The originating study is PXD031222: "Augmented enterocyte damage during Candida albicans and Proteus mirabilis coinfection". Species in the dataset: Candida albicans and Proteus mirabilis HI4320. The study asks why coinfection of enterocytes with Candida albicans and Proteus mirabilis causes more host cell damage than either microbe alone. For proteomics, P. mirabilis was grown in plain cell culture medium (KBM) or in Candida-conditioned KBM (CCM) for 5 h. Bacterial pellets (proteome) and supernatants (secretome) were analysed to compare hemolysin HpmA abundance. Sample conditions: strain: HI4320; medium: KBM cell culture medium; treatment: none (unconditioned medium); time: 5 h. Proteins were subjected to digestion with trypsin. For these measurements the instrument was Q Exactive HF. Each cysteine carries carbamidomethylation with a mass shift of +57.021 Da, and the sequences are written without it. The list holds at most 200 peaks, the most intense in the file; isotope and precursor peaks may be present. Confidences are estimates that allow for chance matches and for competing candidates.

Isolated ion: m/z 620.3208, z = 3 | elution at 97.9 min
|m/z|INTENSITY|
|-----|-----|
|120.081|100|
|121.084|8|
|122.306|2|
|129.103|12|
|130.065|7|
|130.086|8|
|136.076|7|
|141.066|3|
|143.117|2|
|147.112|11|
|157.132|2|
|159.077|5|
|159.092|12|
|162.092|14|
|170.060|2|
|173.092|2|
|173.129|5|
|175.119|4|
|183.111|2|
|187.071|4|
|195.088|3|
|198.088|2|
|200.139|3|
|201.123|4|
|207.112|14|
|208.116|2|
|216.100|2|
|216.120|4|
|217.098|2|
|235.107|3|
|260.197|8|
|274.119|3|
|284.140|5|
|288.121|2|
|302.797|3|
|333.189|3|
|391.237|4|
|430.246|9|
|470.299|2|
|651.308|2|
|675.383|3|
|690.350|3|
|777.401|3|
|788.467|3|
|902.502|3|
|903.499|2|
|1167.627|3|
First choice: FSGTGELAGHNLGNLMLK (prob. 90%)
PTMs: none; Chemical formula: C81H131N23O25S; Monoisotopic mass: 1857.9407 Da; Precursor mass error: -0.1 ppm; Explained intensity: 66%; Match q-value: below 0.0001; Protein: Putative gluconeogenesis factor (PMI0609, B4ESU9); Residues: 85-102; Protein's organism: Proteus mirabilis; Order taken from the database: F1-S2, G3-L7, A8-H10, G13-L15
Annotation:
imm(F): 120.081
imm(F) M+1: 121.084
y1-H2O+: 129.103
y1-NH3+: 130.086
internal GT-H2O: 141.066
y1+: 147.112
internal GT: 159.077
internal GE: 187.071
internal GH: 195.088
a2+: 207.112
a2+ M+1: 208.116
b2-H2O+: 217.098
b2+: 235.107
y2+: 260.197
b3-H2O+: 274.119
y3+: 391.237
y6+: 675.383
y7+: 788.467
y8+: 902.502
y8+ M+1: 903.499
y11+: 1167.627